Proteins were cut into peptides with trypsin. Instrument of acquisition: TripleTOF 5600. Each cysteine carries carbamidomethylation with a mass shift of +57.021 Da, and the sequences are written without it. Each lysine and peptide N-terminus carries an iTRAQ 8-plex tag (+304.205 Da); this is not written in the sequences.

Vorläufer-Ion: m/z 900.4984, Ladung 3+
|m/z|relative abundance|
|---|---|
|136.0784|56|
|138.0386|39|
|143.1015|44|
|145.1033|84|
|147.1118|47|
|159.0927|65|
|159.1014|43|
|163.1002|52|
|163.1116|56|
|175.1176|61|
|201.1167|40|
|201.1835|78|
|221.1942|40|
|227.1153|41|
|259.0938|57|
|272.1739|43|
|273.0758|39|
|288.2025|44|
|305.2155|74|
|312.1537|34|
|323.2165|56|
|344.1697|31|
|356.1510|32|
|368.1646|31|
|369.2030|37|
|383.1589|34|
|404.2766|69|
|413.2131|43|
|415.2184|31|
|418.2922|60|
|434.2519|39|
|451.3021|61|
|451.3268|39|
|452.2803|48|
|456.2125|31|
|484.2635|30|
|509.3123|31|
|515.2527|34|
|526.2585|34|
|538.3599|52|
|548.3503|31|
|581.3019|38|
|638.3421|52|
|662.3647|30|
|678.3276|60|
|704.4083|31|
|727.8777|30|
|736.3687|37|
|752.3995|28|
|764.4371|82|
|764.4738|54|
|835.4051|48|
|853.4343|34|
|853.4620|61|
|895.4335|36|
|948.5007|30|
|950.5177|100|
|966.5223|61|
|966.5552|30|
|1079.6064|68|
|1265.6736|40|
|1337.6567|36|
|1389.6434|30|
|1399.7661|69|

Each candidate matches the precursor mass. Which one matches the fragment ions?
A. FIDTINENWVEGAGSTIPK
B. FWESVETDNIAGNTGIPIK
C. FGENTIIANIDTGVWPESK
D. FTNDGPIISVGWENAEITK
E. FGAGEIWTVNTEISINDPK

C, namely FGENTIIANIDTGVWPESK. Matched b and y ion counts: 2 for A, 2 for B, 11 for C, 2 for D and 4 for E.

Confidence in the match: very high
Fragment annotation:
159.0927: Imm-W
305.2155: intact tag
451.3268: y1
452.2803: b1
509.3123: b2
538.3599: y2
638.3421: b3
752.3995: b4
764.4371: y4
853.4343: b5
948.5007: b6-H2O
950.5177: y5
966.5223: b6
1079.6064: b7